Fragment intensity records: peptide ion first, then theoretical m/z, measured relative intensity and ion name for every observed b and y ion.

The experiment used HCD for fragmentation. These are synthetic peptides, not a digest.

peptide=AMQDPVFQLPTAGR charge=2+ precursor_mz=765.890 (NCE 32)
1085.610 [999] y(10)
501.278 [699] y(5)
889.489 [500] y(8)
614.362 [290] y(6)
1200.637 [280] y(11)
742.421 [260] y(7)
543.309 [170] y(10)^2
446.170 [140] b(4)
203.085 [130] b(2)
988.557 [110] y(9)
331.143 [90] b(3)
232.140 [70] y(2)
175.119 [60] y(1)
1328.696 [60] y(12)
642.292 [40] b(6)
303.178 [30] y(3)
404.225 [30] y(4)
789.360 [30] b(7)
543.223 [20] b(5)
917.419 [20] b(8)
1030.503 [20] b(9)
445.248 [10] y(8)^2
600.822 [10] y(11)^2

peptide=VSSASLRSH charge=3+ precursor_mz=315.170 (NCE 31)
599.326 [999] y(5)
670.363 [629] y(6)
156.077 [290] y(1)
335.685 [270] y(6)^2
512.294 [260] y(4)
300.167 [230] y(5)^2
379.201 [160] y(7)^2
399.210 [160] y(3)
243.109 [130] y(2)
757.395 [100] y(7)
187.108 [60] b(2)
422.717 [40] y(8)^2
256.651 [30] y(4)^2

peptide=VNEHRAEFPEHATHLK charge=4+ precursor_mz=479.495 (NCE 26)
605.968 [999] y(15)^3
567.953 [307] y(14)^3
524.939 [176] y(13)^3
605.286 [165] b(10)^2
569.341 [132] y(5)
353.703 [110] y(6)^2
449.546 [88] b(11)^3
479.253 [88] y(12)^3
147.113 [77] y(1)
466.751 [77] y(8)^2
214.119 [66] b(2)
492.238 [66] b(8)^2
498.303 [55] y(4)
540.285 [55] y(9)^2
706.399 [55] y(6)
260.197 [44] y(2)
552.594 [44] b(14)^3
828.387 [33] b(14)^2
932.495 [33] y(8)
418.704 [22] b(7)^2
473.225 [22] b(12)^3
640.325 [22] y(11)^2
673.815 [22] b(11)^2
759.858 [22] b(13)^2
836.401 [22] b(7)
983.469 [22] b(8)
343.161 [11] b(3)
709.334 [11] b(12)^2
786.905 [11] y(13)^2

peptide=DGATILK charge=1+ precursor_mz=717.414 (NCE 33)
345.140 [999] b(4)
260.197 [642] y(2)
244.093 [414] b(3)
458.225 [328] b(5)
373.281 [257] y(3)
602.387 [257] y(6)
147.113 [214] y(1)
474.329 [157] y(4)
173.056 [86] b(2)
571.309 [43] b(6)

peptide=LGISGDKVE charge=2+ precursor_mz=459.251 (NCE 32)
634.304 [999] y(6)
804.410 [470] y(8)
171.113 [290] b(2)
547.272 [250] y(5)
375.224 [180] y(3)
148.060 [130] y(1)
747.388 [110] y(7)
284.197 [60] b(3)
490.251 [60] y(4)
247.129 [40] y(2)
371.229 [40] b(4)
671.372 [40] b(7)
770.441 [40] b(8)
543.277 [30] b(6)
374.198 [20] y(7)^2
317.656 [10] y(6)^2

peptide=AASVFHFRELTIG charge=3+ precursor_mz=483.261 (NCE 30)
630.330 [999] b(11)^2
653.351 [999] y(11)^2
143.081 [780] b(2)
579.806 [616] b(10)^2
523.264 [520] b(9)^2
688.870 [465] y(12)^2
835.467 [465] y(7)
189.123 [424] y(2)
560.301 [397] y(9)^2
972.526 [356] y(8)
486.767 [287] y(8)^2
688.399 [274] y(6)
1119.595 [219] y(9)
230.114 [192] b(3)
613.309 [110] b(6)
290.171 [82] y(3)
458.743 [82] b(8)^2

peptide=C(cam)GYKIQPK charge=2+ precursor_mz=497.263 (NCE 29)
244.166 [999] y(2)
750.360 [471] b(6)
147.113 [264] y(1)
381.123 [207] b(3)
218.059 [151] b(2)
622.302 [151] b(5)
417.248 [94] y(7)^2
485.308 [75] y(4)
613.403 [75] y(5)
833.488 [75] y(7)
776.466 [57] y(6)
424.210 [38] b(7)^2
509.218 [38] b(4)

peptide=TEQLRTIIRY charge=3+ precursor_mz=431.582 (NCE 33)
531.825 [999] y(8)^2
596.346 [819] y(9)^2
467.795 [210] y(7)^2
451.266 [120] y(3)
665.398 [100] y(5)
231.098 [90] b(2)
411.253 [70] y(6)^2
182.081 [60] y(1)
338.182 [40] y(2)
564.350 [40] y(4)
729.389 [10] b(6)

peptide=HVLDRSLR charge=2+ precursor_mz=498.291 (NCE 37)
237.135 [999] b(2)
175.119 [739] y(1)
531.336 [360] y(4)
375.235 [280] y(3)
465.246 [260] b(4)
266.172 [240] y(4)^2
759.447 [210] y(6)
429.761 [170] y(7)^2
380.227 [120] y(6)^2
821.463 [120] b(7)
708.379 [80] b(6)
858.516 [80] y(7)
621.347 [60] b(5)
288.203 [50] y(2)
350.219 [50] b(3)
411.235 [40] b(7)^2
646.363 [40] y(5)
323.685 [30] y(5)^2
354.693 [20] b(6)^2
311.177 [10] b(5)^2

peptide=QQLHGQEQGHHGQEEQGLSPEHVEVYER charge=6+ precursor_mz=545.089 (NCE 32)
622.799 [999] y(10)^2
579.283 [919] y(9)^2
466.235 [539] y(7)^2
695.336 [460] y(5)
794.404 [410] y(6)
707.852 [280] y(12)^2
575.256 [230] b(15)^3
931.463 [230] y(7)
467.225 [220] y(3)
566.293 [190] y(4)
175.119 [140] y(1)
530.757 [130] y(8)^2
386.524 [80] y(9)^3
862.380 [80] b(15)^2
1060.506 [80] y(8)
532.242 [70] b(14)^3
679.341 [70] y(11)^2
733.338 [70] b(13)^2
1157.559 [70] y(9)
797.859 [60] b(14)^2
257.124 [50] b(2)
304.162 [50] y(2)
415.535 [50] y(10)^3
446.541 [50] b(12)^3
636.949 [40] b(17)^3
617.942 [30] b(16)^3
669.308 [30] b(12)^2
348.172 [20] y(5)^2
370.208 [20] b(3)
411.199 [20] b(7)^2
507.267 [20] b(4)
692.347 [20] b(6)
821.390 [20] b(7)
954.920 [20] b(17)^2
1244.591 [20] y(10)
475.228 [10] b(8)^2
771.881 [10] y(13)^2

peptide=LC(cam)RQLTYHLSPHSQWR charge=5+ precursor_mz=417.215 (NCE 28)
576.289 [999] y(4)
489.257 [597] y(3)
405.704 [507] y(6)^2
175.119 [403] y(1)
558.282 [373] b(4)
574.291 [358] y(9)^2
357.178 [343] y(5)^2
383.197 [343] y(9)^3
897.433 [268] y(7)
361.198 [239] y(2)
449.220 [239] y(7)^2
810.401 [224] y(6)
505.762 [164] y(8)^2
713.348 [164] y(5)
536.771 [149] b(8)^2
437.551 [134] y(10)^3
655.823 [104] y(10)^2
471.234 [60] y(11)^3
508.928 [60] y(12)^3
245.132 [45] y(3)^2
274.122 [45] b(2)
279.644 [45] b(4)^2
430.223 [45] b(3)
685.356 [45] b(11)^2
935.477 [45] b(7)
358.183 [30] b(8)^3

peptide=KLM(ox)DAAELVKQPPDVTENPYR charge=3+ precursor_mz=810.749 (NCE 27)
594.288 [999] y(10)^2
1187.569 [436] y(10)
622.339 [253] b(11)^2
987.518 [207] b(9)
1090.516 [138] y(9)
888.450 [115] b(8)
1115.613 [92] b(10)
775.365 [80] b(7)
779.368 [80] y(6)
878.437 [80] y(7)
545.762 [69] y(9)^2
670.866 [57] b(12)^2
722.365 [57] y(12)^2
1243.672 [57] b(11)
175.119 [46] y(1)
549.278 [46] y(4)
195.114 [34] b(3)^2
504.249 [34] b(4)
678.321 [34] y(5)
993.464 [34] y(8)
242.186 [23] b(2)
435.235 [23] y(3)
646.323 [23] b(6)
1151.573 [23] y(20)^2
1315.628 [23] y(11)
389.222 [11] b(3)
575.286 [11] b(5)
776.906 [11] b(14)^2
826.440 [11] b(15)^2
928.481 [11] y(16)^2
964.000 [11] y(17)^2
1095.031 [11] y(19)^2